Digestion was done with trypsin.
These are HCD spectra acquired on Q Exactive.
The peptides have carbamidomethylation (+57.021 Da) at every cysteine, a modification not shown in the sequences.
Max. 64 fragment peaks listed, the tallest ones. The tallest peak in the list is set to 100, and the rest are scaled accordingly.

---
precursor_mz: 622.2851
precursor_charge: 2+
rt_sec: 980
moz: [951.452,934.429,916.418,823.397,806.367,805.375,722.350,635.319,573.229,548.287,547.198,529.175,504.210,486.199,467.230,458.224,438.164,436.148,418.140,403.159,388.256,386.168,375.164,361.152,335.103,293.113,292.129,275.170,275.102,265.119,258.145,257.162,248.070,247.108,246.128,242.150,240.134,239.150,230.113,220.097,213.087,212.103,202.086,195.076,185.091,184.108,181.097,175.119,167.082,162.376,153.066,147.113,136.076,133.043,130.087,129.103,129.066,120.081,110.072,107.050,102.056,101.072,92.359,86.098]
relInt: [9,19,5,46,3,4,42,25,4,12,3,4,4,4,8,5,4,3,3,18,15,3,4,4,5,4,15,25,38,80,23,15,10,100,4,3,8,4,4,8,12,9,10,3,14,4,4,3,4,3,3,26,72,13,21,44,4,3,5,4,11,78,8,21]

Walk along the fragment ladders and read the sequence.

Precursor m/z 622.2851 at 2+ works out to 1242.556 Da neutral mass.

y series, reading in from the C-terminus, initial value water plus a proton (19.018):
y1 147.113: +128.095 = K
y2 275.170: +128.057 = Q
y3 388.256: +113.086 = L/I
y4 548.287: +160.031 = C(+57.02)
y5 635.319: +87.032 = S
y6 722.350: +87.031 = S
y7 823.397: +101.047 = T
y8 951.452: +128.055 = Q
From the final y ion to the full peptide (MH+): 292.11 = a gap that fits E + Y (order open)

These singly charged ions give only part of the sequence: [gap 292.11]QTSSCLQK. Leu and Ile weigh the same, so both are written L.

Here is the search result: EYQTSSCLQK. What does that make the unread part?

Gap 292.11 -> EY (292.106)
Its calculated mass is 1242.555 Da, and the precursor gives 1242.556.

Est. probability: 99%
Identified fragments: 86.098 immonium L/I, 101.072 immonium Q, 102.056 a1, 129.103 y1-H2O, 130.087 y1-NH3, 133.043 immonium C(cam), 136.076 immonium Y, 147.113 y1, 212.103 int. QT-H2O, 230.113 int. QT, 242.150 int. LQ, 248.070 int. SC, 257.162 y2-H2O, 258.145 y2-NH3, 265.119 a2, 275.102 b2-H2O, 275.170 y2, 292.129 int. YQ, 293.113 b2, 335.103 int. SSC, 361.152 int. SCL, 388.256 y3, 403.159 b3-H2O, 436.148 int. TSSC, 467.230 y8-H2O++, 504.210 b4-H2O, 548.287 y4, 635.319 y5, 722.350 y6, 806.367 y7-NH3, 823.397 y7, 934.429 y8-NH3, 951.452 y8